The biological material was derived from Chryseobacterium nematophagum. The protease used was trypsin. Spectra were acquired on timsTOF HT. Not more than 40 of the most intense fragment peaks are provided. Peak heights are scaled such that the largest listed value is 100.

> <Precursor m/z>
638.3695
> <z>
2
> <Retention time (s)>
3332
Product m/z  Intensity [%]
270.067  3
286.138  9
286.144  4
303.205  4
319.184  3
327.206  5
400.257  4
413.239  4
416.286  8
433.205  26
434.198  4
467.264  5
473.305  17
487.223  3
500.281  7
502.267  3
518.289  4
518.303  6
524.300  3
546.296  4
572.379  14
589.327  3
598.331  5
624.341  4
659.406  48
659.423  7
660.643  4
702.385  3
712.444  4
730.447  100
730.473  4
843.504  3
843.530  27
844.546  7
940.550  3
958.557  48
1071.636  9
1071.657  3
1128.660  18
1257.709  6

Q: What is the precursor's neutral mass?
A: Using (m/z − 1.00728) × 2, the mass is 1274.724 Da.

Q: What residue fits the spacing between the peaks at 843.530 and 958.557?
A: It works out to 115.027, which fits asparagine (N) with deamidation (residue mass 115.027).

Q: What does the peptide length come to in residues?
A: It has 13 residues.

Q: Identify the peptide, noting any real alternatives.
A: FGLN(deam)LASVGLGVK (high, 99%)

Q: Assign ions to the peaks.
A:
| m/z | ion |
|---|---|
| 730.447 | y(8)+ |
| 958.557 | y(10)+ |
| 659.406 | y(7)+ |
| 843.530 | y(9)+ |
| 433.205 | b(4)+ |
| 1128.660 | y(12)+ |
| 473.305 | y(5)+ |
| 572.379 | y(6)+ |
| 286.138 | int GLN(deam) |
| 1071.636 | y(11)+ |
| 416.286 | y(4)+ |
| 303.205 | y(3)+ |
| 546.296 | b(5)+ |
| 413.239 | int LN(deam)LA |
| 712.444 | y(8)-H2O+ |
| 940.550 | y(10)-H2O+ |

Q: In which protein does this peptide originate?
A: Porin family protein (D1631_11700, A0A3M7TJU4), residues 185 to 197; it is shared, with other genes numbering 1.